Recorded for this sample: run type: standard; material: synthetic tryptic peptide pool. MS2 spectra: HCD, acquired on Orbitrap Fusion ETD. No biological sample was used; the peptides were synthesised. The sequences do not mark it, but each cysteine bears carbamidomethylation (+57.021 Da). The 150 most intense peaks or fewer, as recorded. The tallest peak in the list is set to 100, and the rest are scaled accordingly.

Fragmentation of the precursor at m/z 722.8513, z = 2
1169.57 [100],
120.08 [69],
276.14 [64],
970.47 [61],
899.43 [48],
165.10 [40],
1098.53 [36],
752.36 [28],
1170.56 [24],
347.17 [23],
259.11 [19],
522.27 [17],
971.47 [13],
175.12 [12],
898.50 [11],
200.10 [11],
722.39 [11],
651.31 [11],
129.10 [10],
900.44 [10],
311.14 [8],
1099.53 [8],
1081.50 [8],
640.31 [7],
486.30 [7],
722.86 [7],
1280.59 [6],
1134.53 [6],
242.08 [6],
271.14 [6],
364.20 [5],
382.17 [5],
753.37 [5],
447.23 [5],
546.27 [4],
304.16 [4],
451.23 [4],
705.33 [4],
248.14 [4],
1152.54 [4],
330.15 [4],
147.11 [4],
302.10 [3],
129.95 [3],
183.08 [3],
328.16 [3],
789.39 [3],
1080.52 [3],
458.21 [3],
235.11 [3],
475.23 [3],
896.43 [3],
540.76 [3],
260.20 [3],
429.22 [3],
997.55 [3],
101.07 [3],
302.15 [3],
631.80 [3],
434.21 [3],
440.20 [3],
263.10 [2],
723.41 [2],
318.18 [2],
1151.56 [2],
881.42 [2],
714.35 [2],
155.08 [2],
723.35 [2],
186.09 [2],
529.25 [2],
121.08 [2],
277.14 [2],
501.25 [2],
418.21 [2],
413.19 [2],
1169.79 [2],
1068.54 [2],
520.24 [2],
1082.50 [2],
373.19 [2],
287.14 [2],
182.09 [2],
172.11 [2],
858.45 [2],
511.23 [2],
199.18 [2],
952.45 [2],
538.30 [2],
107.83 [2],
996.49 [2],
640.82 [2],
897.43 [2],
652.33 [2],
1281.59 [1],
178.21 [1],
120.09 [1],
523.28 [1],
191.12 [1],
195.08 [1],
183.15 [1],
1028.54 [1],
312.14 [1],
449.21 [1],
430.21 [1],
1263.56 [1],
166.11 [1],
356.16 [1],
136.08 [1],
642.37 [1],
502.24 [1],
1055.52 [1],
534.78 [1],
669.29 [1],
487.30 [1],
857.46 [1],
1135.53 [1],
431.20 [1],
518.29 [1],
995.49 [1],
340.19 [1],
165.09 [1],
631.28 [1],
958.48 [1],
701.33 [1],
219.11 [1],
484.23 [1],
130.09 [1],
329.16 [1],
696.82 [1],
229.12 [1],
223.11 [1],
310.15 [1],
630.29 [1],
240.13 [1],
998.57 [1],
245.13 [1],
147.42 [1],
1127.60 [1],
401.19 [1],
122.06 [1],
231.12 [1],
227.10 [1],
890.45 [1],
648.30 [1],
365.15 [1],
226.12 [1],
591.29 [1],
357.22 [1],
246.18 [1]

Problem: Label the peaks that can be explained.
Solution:
175.12,y1 +R
304.16,y2 +E
451.23,y3 +F
522.27,y4 +A
651.31,y5 +E
752.36,y6 +T
899.43,y7 +F
970.47,y8 +A
1098.53,y9 +Q
1169.57,y10 +A
276.14,b2 +FQ
347.17,b3 +A
475.23,b4 +Q
546.27,b5 +A
287.14,y2-NH3
434.21,y3-NH3
881.42,y7-H2O
952.45,y8-H2O
1080.52,y9-H2O
1081.50,y9-NH3
540.76,y9-H2O^2
1151.56,y10-H2O
1152.54,y10-NH3
1280.59,y11-NH3
640.31,y11-H2O^2
259.11,b2-NH3
330.15,b3-NH3
458.21,b4-NH3
529.25,b5-NH3
248.14,a2
722.86,prec^2
172.11,QA-CO internal
191.12,AF-CO internal
200.10,QA internal
219.11,AF internal
271.14,AQA internal
328.16,QAQ internal
418.21,AQAF internal
449.21,AFTE internal
101.07,imm. Q
120.08,imm. F
121.08,imm. F 13C
277.14,b2 13C
329.16,QAQ internal 13C
523.28,y4 13C
640.82,y11-H2O^2 13C
652.33,y5 13C
753.37,y6 13C
900.44,y7 13C
971.47,y8 13C
1082.50,y9-NH3 13C
1099.53,y9 13C
1170.56,y10 13C
1281.59,y11-NH3 13C

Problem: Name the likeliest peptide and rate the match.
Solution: {"FQAQAFTEAFER": "99%"}

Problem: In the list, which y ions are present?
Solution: y1, y2, y3, y4, y5, y6, y7, y8, y9 and y10.